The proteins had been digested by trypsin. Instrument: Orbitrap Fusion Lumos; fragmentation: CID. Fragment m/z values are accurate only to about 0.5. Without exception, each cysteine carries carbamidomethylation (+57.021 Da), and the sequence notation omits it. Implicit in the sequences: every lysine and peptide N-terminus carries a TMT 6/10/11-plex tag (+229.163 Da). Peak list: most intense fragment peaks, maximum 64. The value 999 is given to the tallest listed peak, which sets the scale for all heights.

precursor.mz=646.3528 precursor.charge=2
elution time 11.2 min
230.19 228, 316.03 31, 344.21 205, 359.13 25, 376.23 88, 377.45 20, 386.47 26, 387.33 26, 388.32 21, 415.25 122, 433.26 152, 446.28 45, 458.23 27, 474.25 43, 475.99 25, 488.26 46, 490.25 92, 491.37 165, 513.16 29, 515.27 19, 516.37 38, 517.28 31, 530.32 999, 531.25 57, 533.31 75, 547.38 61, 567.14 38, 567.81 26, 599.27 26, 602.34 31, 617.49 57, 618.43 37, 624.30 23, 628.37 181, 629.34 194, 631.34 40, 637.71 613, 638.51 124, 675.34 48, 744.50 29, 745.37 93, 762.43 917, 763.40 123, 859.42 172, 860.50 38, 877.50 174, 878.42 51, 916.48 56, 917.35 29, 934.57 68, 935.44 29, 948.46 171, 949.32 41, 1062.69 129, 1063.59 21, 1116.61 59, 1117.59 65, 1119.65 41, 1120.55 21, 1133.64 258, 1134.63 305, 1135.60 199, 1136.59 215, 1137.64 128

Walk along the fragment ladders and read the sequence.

Charge 2+ and m/z 646.3528 put the neutral mass of the precursor at 1290.691 Da.

y ladder as read from the C-terminus, with water plus a proton (19.018) as the base:
y1 376.23: +357.21 = K(+229.16)
y2 433.26: +57.03 = G
y3 547.38: +114.12 = N
y4 675.34: +127.96 = Q
y5 762.43: +87.09 = S
y6 877.50: +115.07 = D
y7 948.46: +70.96 = A
The last y ion falls 343.24 short of MH+, which corresponds to N with the terminal +229.16

The b-ion series, read from the N-terminus, with a start of 1.007 (one proton):
b1 344.21: +343.20 = N with the terminal +229.16
b2 415.25: +71.04 = A
b3 530.32: +115.07 = D
b5 745.37: +215.05 = a gap that may be N + T, or Q + S (this step gives no order)
b6 859.42: +114.05 = N
b7 916.48: +57.06 = G
How far from the last b ion to MH+ minus water? 357.21 = K(+229.16)

For the matched peptide, NADSQNGK, the calculated mass is 1290.693 Da.

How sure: firm
Marked peaks: 344.21 (b1), 376.23 (y1), 387.33 (a2), 415.25 (b2), 433.26 (y2), 513.16 (b3-NH3), 530.32 (b3), 531.25 (b3 iso1), 547.38 (y3), 599.27 (b4-H2O), 637.71 (precursor-H2O²⁺), 675.34 (y4), 744.50 (y5-H2O), 745.37 (b5), 762.43 (y5), 763.40 (y5 iso1), 859.42 (b6), 877.50 (y6), 878.42 (y6 iso1), 916.48 (b7), 917.35 (b7 iso1), 948.46 (y7), 949.32 (y7 iso1)